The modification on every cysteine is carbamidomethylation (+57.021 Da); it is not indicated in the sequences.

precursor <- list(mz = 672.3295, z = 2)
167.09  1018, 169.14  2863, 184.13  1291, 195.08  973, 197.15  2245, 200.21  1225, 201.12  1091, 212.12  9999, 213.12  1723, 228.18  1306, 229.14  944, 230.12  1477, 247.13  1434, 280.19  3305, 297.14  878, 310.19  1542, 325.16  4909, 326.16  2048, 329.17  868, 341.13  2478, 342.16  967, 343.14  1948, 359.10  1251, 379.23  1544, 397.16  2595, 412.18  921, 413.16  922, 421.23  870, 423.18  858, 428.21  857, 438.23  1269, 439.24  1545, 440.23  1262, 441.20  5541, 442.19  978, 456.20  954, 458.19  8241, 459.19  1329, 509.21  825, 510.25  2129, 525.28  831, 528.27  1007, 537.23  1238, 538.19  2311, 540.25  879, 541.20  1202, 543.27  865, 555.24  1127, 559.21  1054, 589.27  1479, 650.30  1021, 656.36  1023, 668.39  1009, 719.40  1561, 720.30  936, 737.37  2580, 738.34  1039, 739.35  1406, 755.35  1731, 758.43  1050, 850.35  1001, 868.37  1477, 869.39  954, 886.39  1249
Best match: QTEPVLSMPNLD
Reliability: 0.99
Runners-up: none found
Modifications: none
Chemical formula: C57H94N14O21S
Calculated mass: 1342.6439 Da
Precursor mass error: +0.4 ppm
Matched intensity: 48%
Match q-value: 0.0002
Organism: Trichodesmium erythraeum
Order not fixed by the main ion series: Q1-T2, P9-N10, L11-D12
Peak labels:
y2: 247.13
y4: 458.19
y5: 589.27
b2: 230.12
b3: 359.10
b4: 456.20
b5: 555.24
b6: 668.39
b7: 755.35
b8: 886.39
y3-H2O: 343.14
y4-NH3: 441.20
b2-H2O: 212.12
b3-H2O: 341.13
b4-H2O: 438.23
b4-NH3: 439.24
b5-H2O: 537.23
b5-NH3: 538.19
b6-H2O: 650.30
b7-H2O: 737.37
a4: 428.21
y4-NH3 isotope: 442.19
y4 isotope: 459.19

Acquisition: This one is from Trichodesmium erythraeum IMS101. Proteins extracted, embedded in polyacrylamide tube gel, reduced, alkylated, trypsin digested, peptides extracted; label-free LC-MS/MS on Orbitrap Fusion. Conditions of this sample: strain: IMS101. enzyme=trypsin. Data acquired on Orbitrap Fusion. The fragment scans are low resolution (about ±0.5 m/z).